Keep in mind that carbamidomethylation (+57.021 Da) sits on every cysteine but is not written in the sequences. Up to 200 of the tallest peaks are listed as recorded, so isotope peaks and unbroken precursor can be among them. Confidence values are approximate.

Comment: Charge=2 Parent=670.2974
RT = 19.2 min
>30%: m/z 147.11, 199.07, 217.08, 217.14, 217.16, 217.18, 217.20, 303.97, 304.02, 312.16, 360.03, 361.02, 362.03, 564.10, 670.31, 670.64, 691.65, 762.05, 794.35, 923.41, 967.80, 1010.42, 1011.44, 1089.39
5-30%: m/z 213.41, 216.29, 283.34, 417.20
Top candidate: DTLSESSEQDTK (90%)
Modifications: none
Theoretical neutral mass: 1338.5787 Da
Precursor error: +1.2 ppm
Backbone bonds with an ion: 5 of 11
Protein match: Erythrocyte membrane protein band 4.1-like 4A (epb41l4a, E7F2L0)
Residues: 642-653
Organism: Danio rerio
Neutral mass: 1338.580 Da
Residues the ladder does not order: D1-T2, S6-T11
Peak assignments: 1010.42 [y9], 794.35 [y7], 217.08 [b2], 923.41 [y8], 312.16 [b3-H2O], 199.07 [b2-H2O], 147.11 [y1], 417.20 [b4]

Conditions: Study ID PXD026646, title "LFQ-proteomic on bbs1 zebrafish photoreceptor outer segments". Source species: Danio rerio. Proteins were proteolysed with trypsin. Spectra from Q Exactive HF, fragmentation method HCD.